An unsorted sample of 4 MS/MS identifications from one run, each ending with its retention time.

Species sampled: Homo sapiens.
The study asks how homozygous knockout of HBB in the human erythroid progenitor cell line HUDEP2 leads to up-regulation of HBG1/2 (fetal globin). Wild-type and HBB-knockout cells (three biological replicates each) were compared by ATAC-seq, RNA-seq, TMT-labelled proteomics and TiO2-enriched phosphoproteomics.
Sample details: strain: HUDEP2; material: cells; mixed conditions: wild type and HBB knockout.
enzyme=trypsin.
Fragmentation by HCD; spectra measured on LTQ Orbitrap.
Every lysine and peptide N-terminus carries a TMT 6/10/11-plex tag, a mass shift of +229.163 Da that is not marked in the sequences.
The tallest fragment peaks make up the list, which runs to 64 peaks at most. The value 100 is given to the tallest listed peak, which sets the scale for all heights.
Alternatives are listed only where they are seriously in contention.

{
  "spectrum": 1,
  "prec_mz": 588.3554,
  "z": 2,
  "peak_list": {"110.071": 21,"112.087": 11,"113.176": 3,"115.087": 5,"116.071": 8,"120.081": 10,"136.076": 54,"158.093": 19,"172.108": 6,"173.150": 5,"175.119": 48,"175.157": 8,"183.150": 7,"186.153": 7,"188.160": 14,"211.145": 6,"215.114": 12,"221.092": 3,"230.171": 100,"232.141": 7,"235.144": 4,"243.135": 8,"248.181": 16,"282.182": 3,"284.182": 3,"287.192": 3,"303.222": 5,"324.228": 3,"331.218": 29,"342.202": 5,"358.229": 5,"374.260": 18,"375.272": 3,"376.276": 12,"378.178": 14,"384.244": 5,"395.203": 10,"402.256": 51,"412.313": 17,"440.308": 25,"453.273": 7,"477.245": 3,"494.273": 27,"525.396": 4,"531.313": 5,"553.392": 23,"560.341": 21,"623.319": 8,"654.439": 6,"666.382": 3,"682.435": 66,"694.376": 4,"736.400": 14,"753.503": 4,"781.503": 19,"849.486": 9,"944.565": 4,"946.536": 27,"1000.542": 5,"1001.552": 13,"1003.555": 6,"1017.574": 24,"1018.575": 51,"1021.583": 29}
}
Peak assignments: y1 +R at 175.12, y2 +G at 232.14, y3 +Y at 395.20, y4 +V at 494.27, y5 +E at 623.32, y6 +I at 736.40, y7 +I at 849.49, b2 +PI at 440.31, b3 +I at 553.39, b4 +E at 682.44, b5 +V at 781.50, b6 +Y at 944.57, y1-NH3 at 158.09, y2-NH3 at 215.11, y3-NH3 at 378.18, y4-NH3 at 477.25, a2 at 412.31, a3 at 525.40, a4 at 654.44, a5 at 753.50, int IEV at 342.20, R-NH3 immonium at 112.09, Y immonium at 136.08, whole tag at 230.17
Candidates, best first:
1. PIIEVYGR: 0.99
Retention time: 74.2 min

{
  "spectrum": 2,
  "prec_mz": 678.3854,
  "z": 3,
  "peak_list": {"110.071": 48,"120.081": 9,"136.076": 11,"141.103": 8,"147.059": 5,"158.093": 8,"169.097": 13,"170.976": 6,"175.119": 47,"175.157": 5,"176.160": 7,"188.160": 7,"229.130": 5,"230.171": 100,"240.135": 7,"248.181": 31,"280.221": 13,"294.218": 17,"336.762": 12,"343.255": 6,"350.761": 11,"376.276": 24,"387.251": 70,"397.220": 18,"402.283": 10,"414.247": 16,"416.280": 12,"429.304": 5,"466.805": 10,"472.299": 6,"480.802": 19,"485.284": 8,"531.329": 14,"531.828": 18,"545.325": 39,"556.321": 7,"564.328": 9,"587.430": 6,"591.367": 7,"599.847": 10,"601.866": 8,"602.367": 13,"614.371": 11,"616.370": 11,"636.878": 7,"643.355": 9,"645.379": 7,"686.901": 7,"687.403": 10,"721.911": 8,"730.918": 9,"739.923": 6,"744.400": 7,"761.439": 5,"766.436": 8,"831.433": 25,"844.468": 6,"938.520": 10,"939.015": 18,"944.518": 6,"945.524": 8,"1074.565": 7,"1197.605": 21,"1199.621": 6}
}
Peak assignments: y1 +R at 175.12, y4 +PAA at 414.25, y5 +A at 485.28, y6 +A at 556.32, y7 +S at 643.36, y8 +T at 744.40, y9 +S at 831.43, y10 +I at 944.52, b1 +K at 587.43, b1++ at 294.22, b2++ +L at 350.76, b3++ +M at 416.28, b4++ +E at 480.80, b5++ +E at 545.33, b6++ +I at 601.87, b7++ +S at 645.38, y1-NH3 at 158.09, y2-NH3 at 229.13, y4-NH3 at 397.22, b8-H2O++ at 686.90, int AAP at 240.14, whole tag at 230.17, b6++ iso1 at 602.37, b8-H2O++ iso1 at 687.40
Candidates, best first:
1. KLMEEISTSAAPAAR: 0.99
Retention time: 73.9 min

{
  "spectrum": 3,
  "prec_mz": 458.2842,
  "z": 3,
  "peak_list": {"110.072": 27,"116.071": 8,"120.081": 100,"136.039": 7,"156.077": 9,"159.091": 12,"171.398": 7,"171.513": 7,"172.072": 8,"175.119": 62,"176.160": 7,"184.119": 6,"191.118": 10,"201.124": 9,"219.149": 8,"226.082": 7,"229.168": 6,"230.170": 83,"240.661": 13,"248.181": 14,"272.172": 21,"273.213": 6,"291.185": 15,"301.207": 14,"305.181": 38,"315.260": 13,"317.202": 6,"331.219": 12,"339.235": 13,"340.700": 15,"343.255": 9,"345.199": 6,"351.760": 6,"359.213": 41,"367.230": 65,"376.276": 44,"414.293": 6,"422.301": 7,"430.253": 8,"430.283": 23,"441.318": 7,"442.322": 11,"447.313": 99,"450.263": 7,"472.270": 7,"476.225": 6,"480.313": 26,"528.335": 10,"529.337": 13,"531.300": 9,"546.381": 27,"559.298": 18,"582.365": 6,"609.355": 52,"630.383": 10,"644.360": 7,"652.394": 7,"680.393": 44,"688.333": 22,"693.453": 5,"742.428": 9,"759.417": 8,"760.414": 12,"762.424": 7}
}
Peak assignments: y1 +K at 376.28, y2 +A at 447.31, y3 +V at 546.38, y4 +F at 693.45, b1 +H at 367.23, b1++ at 184.12, b2 +L at 480.31, b2++ at 240.66, b3 +E at 609.36, b3++ at 305.18, b4 +A at 680.39, b4++ at 340.70, y2-NH3 at 430.28, a1 at 339.24, a4 at 652.39, H immonium at 110.07, F immonium at 120.08, whole tag at 230.17
Candidates, best first:
1. HLEAFVAK: 0.99
Retention time: 66.0 min

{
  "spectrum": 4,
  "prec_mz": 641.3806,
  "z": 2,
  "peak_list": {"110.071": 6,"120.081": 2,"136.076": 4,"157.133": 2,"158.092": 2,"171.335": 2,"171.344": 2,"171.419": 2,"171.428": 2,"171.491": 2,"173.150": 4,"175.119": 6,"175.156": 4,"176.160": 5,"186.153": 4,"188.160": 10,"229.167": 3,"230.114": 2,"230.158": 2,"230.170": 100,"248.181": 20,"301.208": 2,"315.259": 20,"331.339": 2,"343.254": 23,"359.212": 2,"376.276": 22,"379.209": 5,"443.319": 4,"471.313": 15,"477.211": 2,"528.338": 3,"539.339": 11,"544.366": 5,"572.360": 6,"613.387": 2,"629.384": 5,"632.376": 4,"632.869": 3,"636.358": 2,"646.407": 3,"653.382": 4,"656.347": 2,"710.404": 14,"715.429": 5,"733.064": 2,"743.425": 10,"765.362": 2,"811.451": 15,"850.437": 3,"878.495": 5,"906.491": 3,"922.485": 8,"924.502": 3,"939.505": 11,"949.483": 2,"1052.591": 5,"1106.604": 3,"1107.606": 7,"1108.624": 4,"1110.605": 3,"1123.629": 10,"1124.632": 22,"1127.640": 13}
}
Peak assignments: y1 +K at 376.28, y2 +Y at 539.34, y3 +N at 653.38, y4 +G at 710.40, y5 +T at 811.45, y6 +Q at 939.51, b1 +L at 343.25, b2 +Q at 471.31, b3 +T at 572.36, b4 +G at 629.38, b5 +N at 743.43, b6 +Y at 906.49, y3-NH3 at 636.36, y6-NH3 at 922.49, a1 at 315.26, a2 at 443.32, a3 at 544.37, a5 at 715.43, a6 at 878.50, parent-H2O++ at 632.38, parent-NH3++ at 632.87, Y immonium at 136.08, whole tag at 230.17
Candidates, best first:
1. LQTGNYK: 0.99
Retention time: 52.4 min